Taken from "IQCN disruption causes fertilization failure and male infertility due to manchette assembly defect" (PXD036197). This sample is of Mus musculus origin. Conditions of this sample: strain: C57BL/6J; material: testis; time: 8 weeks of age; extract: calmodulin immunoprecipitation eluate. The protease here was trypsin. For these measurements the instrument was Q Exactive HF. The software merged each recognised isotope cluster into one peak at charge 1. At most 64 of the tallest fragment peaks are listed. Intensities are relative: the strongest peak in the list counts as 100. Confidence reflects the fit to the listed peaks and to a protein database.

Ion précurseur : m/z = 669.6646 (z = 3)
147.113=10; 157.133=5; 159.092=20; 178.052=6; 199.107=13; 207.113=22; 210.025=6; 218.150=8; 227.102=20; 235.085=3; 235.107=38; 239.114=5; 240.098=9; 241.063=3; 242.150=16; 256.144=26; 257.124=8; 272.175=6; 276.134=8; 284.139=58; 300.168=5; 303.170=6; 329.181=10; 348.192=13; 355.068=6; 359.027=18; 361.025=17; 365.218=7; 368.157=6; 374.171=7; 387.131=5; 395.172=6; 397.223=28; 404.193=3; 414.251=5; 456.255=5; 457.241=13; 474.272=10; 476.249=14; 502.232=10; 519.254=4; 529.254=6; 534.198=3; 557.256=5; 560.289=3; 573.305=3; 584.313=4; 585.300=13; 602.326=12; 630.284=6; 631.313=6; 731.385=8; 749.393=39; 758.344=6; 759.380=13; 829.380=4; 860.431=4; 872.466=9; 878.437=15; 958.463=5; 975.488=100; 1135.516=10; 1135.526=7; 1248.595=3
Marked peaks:
975.49,y8
284.14,int(PW)
749.39,y6
235.11,b2
397.22,int(PWL)
256.14,int(PW-CO)
207.11,a2
227.10,int(PE)
159.09,Imm-W
242.15,int(LQ)
878.44,y7
476.25,b4
759.38,b6
585.30,y5-NH3
199.11,int(PE-CO)
348.19,b3
457.24,y4-NH3
602.33,y5
474.27,y4
329.18,y3-NH3
147.11,y1
502.23,int(PEFQ)
1135.52,y9
872.47,b7
276.13,int(FQ)
731.39,a6
257.12,int(QQ)
218.15,y2
374.17,int(PEF)
758.34,int(PEFQQQ)
272.18,int(WL-CO)
630.28,int(PEFQQ)
958.46,y8-NH3
387.13,int(C[+57.0215]PE)
456.26,y4-H2O
557.26,int(PWLC[+57.0215])
300.17,int(WL)
860.43,y7-H2O
404.19,int(FQQ)
534.20,int(C[+57.0215]PEF)
1248.60,y10
573.31,b5
Peptide call: YALQPWLC[+57.0215]PEFQQQAK
Assignment confidence: 99%
Chemical formula: C93H135N23O25S
Precursor error: -0.0 ppm
Cleavages seen: 13 of 15
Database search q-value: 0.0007
Protein's organism: Mus musculus
Observed mass: 2005.972 Da
Order not fixed by the main ion series: Y1-A2